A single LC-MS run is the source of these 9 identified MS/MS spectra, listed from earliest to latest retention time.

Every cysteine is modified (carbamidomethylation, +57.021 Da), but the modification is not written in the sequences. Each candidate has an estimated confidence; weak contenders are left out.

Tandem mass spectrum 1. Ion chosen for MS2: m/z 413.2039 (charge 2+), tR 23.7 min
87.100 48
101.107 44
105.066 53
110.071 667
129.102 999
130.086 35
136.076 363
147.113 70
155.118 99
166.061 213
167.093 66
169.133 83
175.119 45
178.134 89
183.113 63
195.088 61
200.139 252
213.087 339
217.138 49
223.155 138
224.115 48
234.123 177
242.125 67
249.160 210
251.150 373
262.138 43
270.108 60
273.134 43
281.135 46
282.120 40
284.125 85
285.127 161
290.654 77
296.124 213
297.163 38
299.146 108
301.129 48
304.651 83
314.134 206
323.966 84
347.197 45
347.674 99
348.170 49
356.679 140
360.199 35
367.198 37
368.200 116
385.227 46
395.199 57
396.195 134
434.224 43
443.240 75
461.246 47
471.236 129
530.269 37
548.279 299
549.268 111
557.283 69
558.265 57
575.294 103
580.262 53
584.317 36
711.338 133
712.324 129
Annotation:
147.113,y1 +K
434.224,y4 +TGE
712.324,y6 +YD
129.102,y1-18
130.086,y1-17
249.160,a2
101.107,K immonium
136.076,Y immonium
Best match: IYDTGEK
ID confidence: 90%
Neutral mass: 824.393 Da
Order not shown by the fragments: Y2-D3, T4-E6

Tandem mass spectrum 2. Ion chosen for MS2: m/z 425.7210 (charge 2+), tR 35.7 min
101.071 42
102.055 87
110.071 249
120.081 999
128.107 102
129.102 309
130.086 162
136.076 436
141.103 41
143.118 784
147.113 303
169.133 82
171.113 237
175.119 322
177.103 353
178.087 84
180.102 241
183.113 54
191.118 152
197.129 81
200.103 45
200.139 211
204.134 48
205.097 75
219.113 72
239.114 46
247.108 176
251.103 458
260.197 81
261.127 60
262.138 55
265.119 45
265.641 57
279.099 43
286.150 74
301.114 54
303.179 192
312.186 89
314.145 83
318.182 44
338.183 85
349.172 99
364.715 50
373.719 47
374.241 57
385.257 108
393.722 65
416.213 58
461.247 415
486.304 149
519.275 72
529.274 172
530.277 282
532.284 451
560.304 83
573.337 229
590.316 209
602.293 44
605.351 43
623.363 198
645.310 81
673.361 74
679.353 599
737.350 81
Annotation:
147.113,y1 +K
262.138,y2 +D
349.172,y3 +S
519.275,y5 +GL
590.316,y6 +A
737.350,y7 +M[+15.9949]
261.127,b2 +LM[+15.9949]
129.102,y1-18
130.086,y1-17
197.129,b2-64
393.722,parent-64^2
Best match: LM[+15.9949]AGLSDK
ID confidence: 90%
Neutral mass: 849.427 Da
Order not shown by the fragments: G4-L5

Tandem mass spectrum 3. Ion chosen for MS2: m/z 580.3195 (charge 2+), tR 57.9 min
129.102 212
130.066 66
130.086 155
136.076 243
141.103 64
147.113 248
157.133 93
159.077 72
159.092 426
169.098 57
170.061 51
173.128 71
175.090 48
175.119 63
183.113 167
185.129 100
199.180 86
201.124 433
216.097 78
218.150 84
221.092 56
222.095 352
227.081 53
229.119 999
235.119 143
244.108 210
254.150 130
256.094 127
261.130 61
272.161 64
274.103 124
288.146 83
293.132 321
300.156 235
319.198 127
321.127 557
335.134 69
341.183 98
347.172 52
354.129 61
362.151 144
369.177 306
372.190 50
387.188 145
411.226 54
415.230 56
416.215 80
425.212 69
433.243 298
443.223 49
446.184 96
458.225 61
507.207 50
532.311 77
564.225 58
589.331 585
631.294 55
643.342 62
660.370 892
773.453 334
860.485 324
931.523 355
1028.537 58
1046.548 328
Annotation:
147.113,y1 +K
218.150,y2 +A
319.198,y3 +T
433.243,y4 +N
532.311,y5 +V
589.331,y6 +G
660.370,y7 +A
773.453,y8 +L
860.485,y9 +S
931.523,y10 +A
1046.548,y11 +D
229.119,b2 +ID
300.156,b3 +A
387.188,b4 +S
129.102,y1-18
130.086,y1-17
415.230,y4-18
416.215,y4-17
643.342,y7-17
1028.537,y11-18
369.177,b4-18
201.124,a2
272.161,a3
157.133,int. LA-28
159.077,int. AS
185.129,int. LA
216.097,int. NT
256.094,int. DAS-18
274.103,int. DAS
372.190,int. GVNT
Best match: IDASLAGVNTAK
ID confidence: 99%
From protein: RNase H type-1 domain-containing protein (A0A8R2QTS7)
Species: Bombyx mori
Neutral mass: 1158.624 Da
Order not shown by the fragments: none

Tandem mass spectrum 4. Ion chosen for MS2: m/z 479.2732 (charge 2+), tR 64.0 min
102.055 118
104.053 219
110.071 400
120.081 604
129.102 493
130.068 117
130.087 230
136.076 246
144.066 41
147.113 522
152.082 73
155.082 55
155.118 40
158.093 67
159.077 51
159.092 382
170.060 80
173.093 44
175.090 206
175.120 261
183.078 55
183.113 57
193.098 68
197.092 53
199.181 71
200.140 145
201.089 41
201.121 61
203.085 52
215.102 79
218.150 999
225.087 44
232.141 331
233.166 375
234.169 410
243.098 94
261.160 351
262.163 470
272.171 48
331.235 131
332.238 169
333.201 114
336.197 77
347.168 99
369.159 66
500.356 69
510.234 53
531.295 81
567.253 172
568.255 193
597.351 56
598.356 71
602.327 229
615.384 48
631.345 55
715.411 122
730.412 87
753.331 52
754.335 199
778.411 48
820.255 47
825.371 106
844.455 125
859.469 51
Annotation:
175.120,y1 +R
500.356,y4 +LVI
615.384,y5 +D
730.412,y6 +D
844.455,y7 +N
158.093,y1-17
598.356,y5-17
200.140,a2
Best match: INDDLVIR
ID confidence: 90%
Neutral mass: 956.532 Da
Order not shown by the fragments: L5-I7

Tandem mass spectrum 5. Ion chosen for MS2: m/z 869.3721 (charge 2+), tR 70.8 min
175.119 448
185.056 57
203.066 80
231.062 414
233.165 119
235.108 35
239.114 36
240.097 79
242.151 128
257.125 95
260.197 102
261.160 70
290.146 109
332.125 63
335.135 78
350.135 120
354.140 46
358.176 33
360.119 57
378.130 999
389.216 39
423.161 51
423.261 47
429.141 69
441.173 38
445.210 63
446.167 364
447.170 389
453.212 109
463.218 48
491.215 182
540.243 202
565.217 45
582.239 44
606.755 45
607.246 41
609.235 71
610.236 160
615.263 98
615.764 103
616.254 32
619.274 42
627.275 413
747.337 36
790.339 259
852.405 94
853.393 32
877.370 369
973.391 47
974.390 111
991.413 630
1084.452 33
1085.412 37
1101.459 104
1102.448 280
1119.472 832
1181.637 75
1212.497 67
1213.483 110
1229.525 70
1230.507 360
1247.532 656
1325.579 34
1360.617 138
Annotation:
175.119,y1 +R
290.146,y2 +D
453.212,y3 +Y
540.243,y4 +S
627.275,y5 +S
790.339,y6 +Y
877.370,y7 +S
991.413,y8 +N
1119.472,y9 +Q
1247.532,y10 +Q
1360.617,y11 +L
231.062,b2 +DD
378.130,b3 +F
491.215,b4 +L
619.274,b5 +Q
747.337,b6 +Q
974.390,y8-17
1101.459,y9-18
1102.448,y9-17
1229.525,y10-18
1230.507,y10-17
615.263,y10-18^2
360.119,b3-18
203.066,a2
350.135,a3
463.218,a4
233.165,int. FL-28
242.151,int. LQ
257.125,int. QQ
261.160,int. FL
389.216,int. FLQ
615.764,y10-18^2+i
Best match: DDFLQQNSYSSYDR
ID confidence: 99%
From protein: H(+)-transporting two-sector ATPase (100037424, A1E9B3)
Species: Bombyx mori
Neutral mass: 1736.730 Da
Order not shown by the fragments: none

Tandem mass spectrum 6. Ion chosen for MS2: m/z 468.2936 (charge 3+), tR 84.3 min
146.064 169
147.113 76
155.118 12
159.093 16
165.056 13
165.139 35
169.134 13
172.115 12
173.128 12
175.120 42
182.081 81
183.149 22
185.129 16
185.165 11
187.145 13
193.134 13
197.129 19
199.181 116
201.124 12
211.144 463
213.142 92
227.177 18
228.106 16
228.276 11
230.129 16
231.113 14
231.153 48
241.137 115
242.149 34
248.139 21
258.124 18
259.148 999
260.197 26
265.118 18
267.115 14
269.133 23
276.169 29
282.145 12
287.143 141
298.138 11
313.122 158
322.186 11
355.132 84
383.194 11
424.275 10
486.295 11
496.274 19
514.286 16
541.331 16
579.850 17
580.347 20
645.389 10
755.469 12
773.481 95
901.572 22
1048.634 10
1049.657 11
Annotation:
147.113,y1 +K
260.197,y2 +I
187.145,y3^2 +L
773.481,y7
901.572,y8 +K
1048.634,y9 +F
645.389,y11^2 +LQ
227.177,b2 +LL
755.469,y7-18
579.850,y10-18^2
580.347,y10-17^2
199.181,a2
Best match: LLQFKPTTTLIK
ID confidence: 90%
From protein: Fatty acid binding protein (BmFABP2, Q2F5R6)
Species: Bombyx mori
Neutral mass: 1401.859 Da
Order not shown by the fragments: P6-T9

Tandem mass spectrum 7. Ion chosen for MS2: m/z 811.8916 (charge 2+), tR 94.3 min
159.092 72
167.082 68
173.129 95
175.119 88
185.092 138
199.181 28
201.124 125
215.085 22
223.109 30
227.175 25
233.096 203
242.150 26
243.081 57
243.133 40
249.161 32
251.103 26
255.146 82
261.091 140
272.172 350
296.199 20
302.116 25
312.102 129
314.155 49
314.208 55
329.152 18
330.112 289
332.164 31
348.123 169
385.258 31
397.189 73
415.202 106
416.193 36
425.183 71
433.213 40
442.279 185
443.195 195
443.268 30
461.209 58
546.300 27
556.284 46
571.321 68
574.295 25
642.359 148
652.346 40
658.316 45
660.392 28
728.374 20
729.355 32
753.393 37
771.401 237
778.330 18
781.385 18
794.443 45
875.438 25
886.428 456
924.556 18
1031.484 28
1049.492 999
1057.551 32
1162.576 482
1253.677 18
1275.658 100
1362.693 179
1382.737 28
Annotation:
175.119,y1 +R
272.172,y2 +P
385.258,y3 +I
442.279,y4 +G
571.321,y5 +E
642.359,y6 +A
771.401,y7 +E
886.428,y8 +D
1049.492,y9 +Y
1162.576,y10 +L
1275.658,y11 +L
1362.693,y12 +S
261.091,b2 +EM
348.123,b3 +S
461.209,b4 +L
574.295,b5 +L
255.146,y2-17
753.393,y7-18
1031.484,y9-18
243.081,b2-18
330.112,b3-18
443.195,b4-18
556.284,b5-18
233.096,a2
433.213,a4
546.300,a5
173.129,int. SL-28
199.181,int. LL-28
201.124,int. SL
227.175,int. LL
296.199,int. SLL-18
314.155,int. MSL-18
314.208,int. SLL
332.164,int. MSL
Best match: EMSLLYDEAEGIPR
ID confidence: 99%
Neutral mass: 1621.769 Da
Order not shown by the fragments: E1-M2

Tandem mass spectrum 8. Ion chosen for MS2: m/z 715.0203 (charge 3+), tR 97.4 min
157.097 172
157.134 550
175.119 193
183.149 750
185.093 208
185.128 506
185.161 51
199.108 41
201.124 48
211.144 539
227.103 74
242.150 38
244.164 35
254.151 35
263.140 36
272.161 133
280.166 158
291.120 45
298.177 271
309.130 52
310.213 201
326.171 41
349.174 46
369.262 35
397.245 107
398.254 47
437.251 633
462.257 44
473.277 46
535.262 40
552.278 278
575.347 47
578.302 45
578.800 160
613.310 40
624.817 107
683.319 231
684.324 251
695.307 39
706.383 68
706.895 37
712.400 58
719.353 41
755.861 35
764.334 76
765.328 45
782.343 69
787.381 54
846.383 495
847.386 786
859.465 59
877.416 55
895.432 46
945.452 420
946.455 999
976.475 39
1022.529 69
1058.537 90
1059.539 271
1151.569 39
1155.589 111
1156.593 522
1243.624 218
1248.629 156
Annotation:
349.174,y3 +SDK
462.257,y4 +L
575.347,y5 +L
712.400,y6 +H
859.465,y7 +F
1022.529,y8 +Y
1151.569,y9 +E
1248.629,y10 +P
624.817,y10^2
309.130,b3 +GNH
695.307,b7
782.343,b8 +S
895.432,b9 +L
291.120,b3-18
764.334,b8-18
765.328,b8-17
877.416,b9-18
Best match: GNHTGVESLPEYFHLLSDK
ID confidence: 90%
Neutral mass: 2142.039 Da
Order not shown by the fragments: G1-H3, T4-E7, S17-K19

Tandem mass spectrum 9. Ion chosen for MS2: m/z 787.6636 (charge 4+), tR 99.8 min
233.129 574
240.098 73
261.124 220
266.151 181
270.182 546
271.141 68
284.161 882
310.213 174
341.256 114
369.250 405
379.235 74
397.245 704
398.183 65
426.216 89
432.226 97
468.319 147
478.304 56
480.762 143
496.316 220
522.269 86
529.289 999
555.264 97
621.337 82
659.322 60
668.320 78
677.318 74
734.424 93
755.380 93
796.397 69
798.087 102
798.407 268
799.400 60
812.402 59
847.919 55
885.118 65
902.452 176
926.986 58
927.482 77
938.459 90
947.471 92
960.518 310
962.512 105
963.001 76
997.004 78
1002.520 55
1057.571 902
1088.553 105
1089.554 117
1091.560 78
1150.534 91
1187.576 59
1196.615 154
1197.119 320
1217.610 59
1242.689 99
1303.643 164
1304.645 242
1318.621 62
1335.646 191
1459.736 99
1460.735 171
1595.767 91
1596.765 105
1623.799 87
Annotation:
522.269,y4
621.337,y5 +V
734.424,y6 +I
960.518,y8 +PE
480.762,y8^2
1057.571,y9 +P
529.289,y9^2
1242.689,y11 +GK
926.986,y17^2
962.512,y18^2 +A
1196.615,y22^2
284.161,b3 +SPV
397.245,b4 +L
496.316,b5 +V
266.151,b3-18
379.235,b4-18
478.304,b5-18
369.250,a4
468.319,a5
233.129,int. PY-28
261.124,int. PY
310.213,int. PVL
398.183,int. PNW
677.318,int. PNWAAH
927.482,y17^2+i
1197.119,y22^2+i
Best match: SPVLVPYPNWAAHSTGLDGKPPEIVSPYR
ID confidence: 90%
Neutral mass: 3146.625 Da
Order not shown by the fragments: S1-V3, P6-Y7, P8-A11, H13-D18, G19-K20, P22-E23, S26-R29

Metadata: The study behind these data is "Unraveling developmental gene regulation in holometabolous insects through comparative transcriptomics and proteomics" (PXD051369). The analysed material came from Bombyx mori. Sample conditions: material: whole animal; time: egg, freshly laid (white); stage: egg. The enzyme used for digestion was trypsin. Recorded with HCD fragmentation (instrument: Orbitrap Exploris 480).